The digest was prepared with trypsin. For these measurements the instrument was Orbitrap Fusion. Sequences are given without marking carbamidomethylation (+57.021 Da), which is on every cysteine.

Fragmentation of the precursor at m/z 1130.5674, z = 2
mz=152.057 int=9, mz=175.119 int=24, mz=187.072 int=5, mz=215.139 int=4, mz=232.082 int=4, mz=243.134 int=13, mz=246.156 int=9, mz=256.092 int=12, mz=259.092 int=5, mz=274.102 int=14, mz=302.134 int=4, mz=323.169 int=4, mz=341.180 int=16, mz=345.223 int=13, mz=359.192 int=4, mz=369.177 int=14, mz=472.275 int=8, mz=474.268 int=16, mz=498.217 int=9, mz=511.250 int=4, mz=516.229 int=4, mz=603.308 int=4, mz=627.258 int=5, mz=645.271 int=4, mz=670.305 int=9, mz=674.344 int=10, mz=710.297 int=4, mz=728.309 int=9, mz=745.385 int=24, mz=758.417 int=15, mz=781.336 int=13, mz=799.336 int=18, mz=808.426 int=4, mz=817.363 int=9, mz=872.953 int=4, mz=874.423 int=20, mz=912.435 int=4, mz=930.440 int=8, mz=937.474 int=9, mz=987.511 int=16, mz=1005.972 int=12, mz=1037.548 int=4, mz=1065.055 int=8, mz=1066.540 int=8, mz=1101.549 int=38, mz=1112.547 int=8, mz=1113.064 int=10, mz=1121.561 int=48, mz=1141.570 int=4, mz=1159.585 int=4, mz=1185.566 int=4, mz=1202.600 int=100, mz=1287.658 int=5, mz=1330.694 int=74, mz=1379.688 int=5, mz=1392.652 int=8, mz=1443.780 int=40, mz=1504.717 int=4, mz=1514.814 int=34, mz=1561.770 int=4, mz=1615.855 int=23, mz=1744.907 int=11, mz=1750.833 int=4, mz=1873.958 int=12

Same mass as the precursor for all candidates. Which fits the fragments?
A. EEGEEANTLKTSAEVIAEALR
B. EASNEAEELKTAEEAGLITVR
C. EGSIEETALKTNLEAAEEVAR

Answer C: EGSIEETALKTNLEAAEEVAR.

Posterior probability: 99%
Ion assignments:
| m/z | ion |
|---|---|
| 175.119 | y1 |
| 187.072 | b2 |
| 215.139 | IE-CO internal |
| 243.134 | IE internal |
| 246.156 | y2 |
| 256.092 | b3-H2O |
| 259.092 | EE internal |
| 274.102 | b3 |
| 302.134 | ETA internal |
| 345.223 | y3 |
| 369.177 | b4-H2O |
| 474.268 | y4 |
| 498.217 | b5-H2O |
| 516.229 | b5 |
| 603.308 | y5 |
| 627.258 | b6-H2O |
| 645.271 | b6 |
| 674.344 | y6 |
| 728.309 | b7-H2O |
| 745.385 | y7 |
| 799.336 | b8-H2O |
| 808.426 | y15++ |
| 817.363 | b8 |
| 872.953 | y16++ |
| 874.423 | y8 |
| 912.435 | b9-H2O |
| 930.440 | b9 |
| 937.474 | y17++ |
| 987.511 | y9 |
| 1037.548 | y19++ |
| 1101.549 | y10 |
| 1121.561 | precursor-H2O++ |
| 1141.570 | b11-H2O |
| 1159.585 | b11 |
| 1185.566 | y11-NH3 |
| 1202.600 | y11 |
| 1330.694 | y12 |
| 1443.780 | y13 |
| 1514.814 | y14 |
| 1615.855 | y15 |
| 1744.907 | y16 |
| 1873.958 | y17 |